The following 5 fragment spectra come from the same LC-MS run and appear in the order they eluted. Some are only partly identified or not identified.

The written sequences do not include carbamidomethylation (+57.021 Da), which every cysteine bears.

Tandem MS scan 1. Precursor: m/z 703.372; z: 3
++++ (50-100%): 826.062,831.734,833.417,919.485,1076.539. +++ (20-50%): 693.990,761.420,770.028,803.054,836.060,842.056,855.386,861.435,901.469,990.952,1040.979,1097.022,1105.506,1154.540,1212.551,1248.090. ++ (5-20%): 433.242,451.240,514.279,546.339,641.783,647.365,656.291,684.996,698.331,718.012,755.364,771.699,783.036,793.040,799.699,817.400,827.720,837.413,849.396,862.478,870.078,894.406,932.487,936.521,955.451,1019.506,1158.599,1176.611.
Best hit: GTGGKIDGFVSGIGTGGTITGAGK (confidence 0.90)
Observed mass: 2107.094 Da
Peak annotations: 433.24 [y5], 451.24 [y11-H2O 2+], 647.37 [y7], 761.42 [y9], 833.42 [b9], 862.48 [y10], 901.47 [y11-H2O], 919.49 [y11], 932.49 [b10], 1019.51 [b11], 1076.54 [b12], 1158.60 [y14-H2O], 1176.61 [y14]

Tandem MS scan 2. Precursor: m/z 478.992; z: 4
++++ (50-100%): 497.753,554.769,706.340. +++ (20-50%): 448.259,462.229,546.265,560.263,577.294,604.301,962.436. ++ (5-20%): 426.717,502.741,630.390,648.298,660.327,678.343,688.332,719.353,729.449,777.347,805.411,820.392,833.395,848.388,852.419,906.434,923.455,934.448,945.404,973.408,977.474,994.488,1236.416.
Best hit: KTFAEEVNAAFRDSAEK (confidence 0.90)
Observed mass: 1911.939 Da
Peak annotations: 426.72 [y7 2+], 448.26 [b4], 462.23 [y8 2+], 497.75 [y9 2+], 546.27 [y10-NH3 2+], 554.77 [y10 2+], 560.26 [b5-NH3], 577.29 [b5], 604.30 [y11 2+], 660.33 [y12-NH3 2+], 678.34 [a6], 688.33 [b6-H2O], 706.34 [b6], 805.41 [b7], 833.40 [y15-H2O 2+], 852.42 [y7], 906.43 [y8-NH3], 923.46 [y8], 977.47 [y9-NH3], 994.49 [y9]

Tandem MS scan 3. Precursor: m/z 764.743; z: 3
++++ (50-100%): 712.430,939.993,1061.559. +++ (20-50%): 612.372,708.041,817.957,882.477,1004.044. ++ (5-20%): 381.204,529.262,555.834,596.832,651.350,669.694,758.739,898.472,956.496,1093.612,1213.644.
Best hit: AVDKDELTVEERNLLSVAYK (confidence 0.90)
Observed mass: 2291.207 Da
Peak annotations: 529.26 [b5], 596.83 [y10 2+], 669.69 [y17 3+], 708.04 [y18 3+], 758.74 [p-H2O 3+], 817.96 [y14 2+], 882.48 [y15 2+], 898.47 [b16-NH3 2+], 939.99 [y16 2+], 956.50 [b17 2+], 1004.04 [y17 2+], 1061.56 [y18 2+]

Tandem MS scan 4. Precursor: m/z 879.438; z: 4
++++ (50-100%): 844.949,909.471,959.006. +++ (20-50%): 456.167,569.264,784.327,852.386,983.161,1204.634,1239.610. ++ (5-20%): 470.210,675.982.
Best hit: NPEDIPWGEAGADFVVESTGVFTDKDKAAAHLK (confidence 0.60) / none of these (confidence 0.40)
Observed mass: 3513.723 Da
Peak annotations: 456.17 [b4], 844.95 [y16 2+], 852.39 [b7], 909.47 [y17 2+], 959.01 [y18 2+]

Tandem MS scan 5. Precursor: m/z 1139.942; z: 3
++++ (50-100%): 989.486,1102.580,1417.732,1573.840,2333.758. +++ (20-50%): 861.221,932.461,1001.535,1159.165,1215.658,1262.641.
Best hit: FAAGTEAIANKLAELSEKGVTTIIGGGDSVAAVEK (confidence 0.60) / none of these (confidence 0.40)
Observed mass: 3416.804 Da
Peak annotations: 932.46 [y10], 989.49 [y11], 1102.58 [y12], 1215.66 [y13], 1417.73 [y15], 1573.84 [y17]

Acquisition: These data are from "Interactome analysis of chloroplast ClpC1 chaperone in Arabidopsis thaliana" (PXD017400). The sample was taken from Arabidopsis thaliana. Sample conditions: material: rosette leaf, StrepTactin affinity eluate. Digestion enzyme: trypsin. Spectra were acquired on Q Exactive.